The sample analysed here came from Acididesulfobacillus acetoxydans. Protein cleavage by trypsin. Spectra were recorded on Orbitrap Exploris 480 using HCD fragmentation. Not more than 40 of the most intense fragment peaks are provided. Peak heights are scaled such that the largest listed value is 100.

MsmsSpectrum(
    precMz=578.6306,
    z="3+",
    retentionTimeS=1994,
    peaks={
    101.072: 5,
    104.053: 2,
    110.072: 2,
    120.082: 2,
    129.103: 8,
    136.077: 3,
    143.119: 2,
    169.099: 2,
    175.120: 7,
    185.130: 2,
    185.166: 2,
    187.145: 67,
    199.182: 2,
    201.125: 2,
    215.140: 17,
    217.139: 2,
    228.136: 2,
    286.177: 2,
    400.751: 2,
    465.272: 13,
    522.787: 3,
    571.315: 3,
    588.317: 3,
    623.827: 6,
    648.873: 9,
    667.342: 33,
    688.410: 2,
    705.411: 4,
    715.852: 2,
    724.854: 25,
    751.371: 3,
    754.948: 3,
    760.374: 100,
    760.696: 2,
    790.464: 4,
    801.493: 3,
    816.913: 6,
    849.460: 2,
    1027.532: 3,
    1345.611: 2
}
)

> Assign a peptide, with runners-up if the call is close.
TLADSAMDEVIAWRR
Estimated probability: 99%

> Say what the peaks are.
{"104.05": "M immonium", "175.12": "y1", "185.13": "internal LA", "187.15": "a2", "215.14": "b2", "286.18": "b3", "400.75": "y6(2+)", "465.27": "y7(2+)", "522.79": "y8(2+)", "571.32": "y4-NH3", "623.83": "y10(2+)", "667.34": "y11(2+)", "715.85": "y12-H2O(2+)", "724.85": "y12(2+)", "751.37": "y13-H2O(2+)", "760.37": "y13(2+)", "816.91": "y14(2+)", "1027.53": "y8-NH3"}

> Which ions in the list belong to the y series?
y1, y6, y7, y8, y10, y11, y12, y13 and y14.

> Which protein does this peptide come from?
N-acyl-L-amino acid amidohydrolase (DEACI_0801, A0A8S0X6S2), residues 58 to 72.

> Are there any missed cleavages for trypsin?
Missed after R14; count 1.